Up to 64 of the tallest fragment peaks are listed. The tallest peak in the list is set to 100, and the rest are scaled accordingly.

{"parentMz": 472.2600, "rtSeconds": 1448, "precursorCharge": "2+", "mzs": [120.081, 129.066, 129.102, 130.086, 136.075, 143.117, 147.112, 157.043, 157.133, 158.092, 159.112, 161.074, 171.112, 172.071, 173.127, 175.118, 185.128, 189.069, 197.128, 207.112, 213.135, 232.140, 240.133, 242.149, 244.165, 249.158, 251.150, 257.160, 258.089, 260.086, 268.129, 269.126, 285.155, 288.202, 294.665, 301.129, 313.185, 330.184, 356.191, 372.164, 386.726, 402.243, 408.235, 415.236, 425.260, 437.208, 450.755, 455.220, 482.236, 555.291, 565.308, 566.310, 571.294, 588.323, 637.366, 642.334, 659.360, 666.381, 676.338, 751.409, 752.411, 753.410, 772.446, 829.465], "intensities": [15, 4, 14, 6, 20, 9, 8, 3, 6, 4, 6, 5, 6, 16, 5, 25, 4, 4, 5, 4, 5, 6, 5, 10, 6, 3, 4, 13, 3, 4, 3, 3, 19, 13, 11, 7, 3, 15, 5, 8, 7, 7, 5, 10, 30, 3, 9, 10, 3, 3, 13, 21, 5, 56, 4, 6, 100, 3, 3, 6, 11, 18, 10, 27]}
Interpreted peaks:
- y1, 175.12
- y2, 288.20
- y3, 425.26
- y4, 588.32
- y4²⁺, 294.67
- y5, 659.36
- y5²⁺, 330.18
- y6, 772.45
- y6²⁺, 386.73
- y7, 829.47
- y7²⁺, 415.24
- b2, 172.07
- b3, 285.16
- b4, 356.19
- y1-NH3, 158.09
- y3-NH3, 408.24
- y4-NH3, 571.29
- y5-NH3, 642.33
- a3, 257.16
- int GL-CO, 143.12
- int LA-CO, 157.13
- int GL, 171.11
- int LA, 185.13
- int GLA, 242.15
- int HL, 251.15
- int YH, 301.13
- int AYH, 372.16
- Y immonium, 136.08
Best candidate: (carb)-AGLAYHLR (0.99)
PTMs: carbamylation on the N-terminus
Formula: C42H66N14O11
Monoisotopic mass: 942.5035 Da
Taxon: Homo sapiens
Order not fixed by the main ion series: none

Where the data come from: Sample: Homo sapiens. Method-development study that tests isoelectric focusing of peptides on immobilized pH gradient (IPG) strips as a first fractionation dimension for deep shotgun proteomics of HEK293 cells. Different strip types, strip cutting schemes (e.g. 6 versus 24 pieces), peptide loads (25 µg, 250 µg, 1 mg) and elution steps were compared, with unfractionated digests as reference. Experimental condition: run type: fraction series; strain: HEK293; material: cells; dose: 1 mg peptide; fraction: 06. Proteins were subjected to digestion with trypsin. The data were collected using HCD fragmentation.